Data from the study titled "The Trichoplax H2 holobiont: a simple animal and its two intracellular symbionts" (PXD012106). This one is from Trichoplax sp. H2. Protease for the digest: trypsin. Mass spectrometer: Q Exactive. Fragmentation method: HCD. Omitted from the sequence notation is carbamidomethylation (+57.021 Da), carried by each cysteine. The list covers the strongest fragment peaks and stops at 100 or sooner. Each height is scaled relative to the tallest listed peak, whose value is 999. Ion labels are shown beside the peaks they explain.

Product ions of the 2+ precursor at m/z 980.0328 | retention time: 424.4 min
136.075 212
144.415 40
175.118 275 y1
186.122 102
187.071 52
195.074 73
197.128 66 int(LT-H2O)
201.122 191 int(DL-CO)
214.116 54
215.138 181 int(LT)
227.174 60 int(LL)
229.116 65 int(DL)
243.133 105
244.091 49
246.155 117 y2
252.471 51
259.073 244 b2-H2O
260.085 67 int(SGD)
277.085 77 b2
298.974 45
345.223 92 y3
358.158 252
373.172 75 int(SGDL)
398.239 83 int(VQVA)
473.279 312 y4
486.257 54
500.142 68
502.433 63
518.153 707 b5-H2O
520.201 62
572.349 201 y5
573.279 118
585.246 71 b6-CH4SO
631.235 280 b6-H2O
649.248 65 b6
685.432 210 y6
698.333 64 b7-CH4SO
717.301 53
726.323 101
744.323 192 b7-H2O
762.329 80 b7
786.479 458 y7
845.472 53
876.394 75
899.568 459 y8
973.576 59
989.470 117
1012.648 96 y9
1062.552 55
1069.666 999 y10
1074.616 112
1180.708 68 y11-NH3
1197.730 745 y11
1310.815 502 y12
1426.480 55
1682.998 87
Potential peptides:
- EM(ox)SGDLLQGLLTLVQVAR | very strong, 99%
Precursor error: +0.2 ppm
Cleavages seen: 13 of 17
From protein: Annexin (TRIADDRAFT_53595, B3RPM7)
Location: 227-244
Precursor neutral mass: 1958.051 Da
Residues whose order the peaks leave open: E1-M2, S3-L6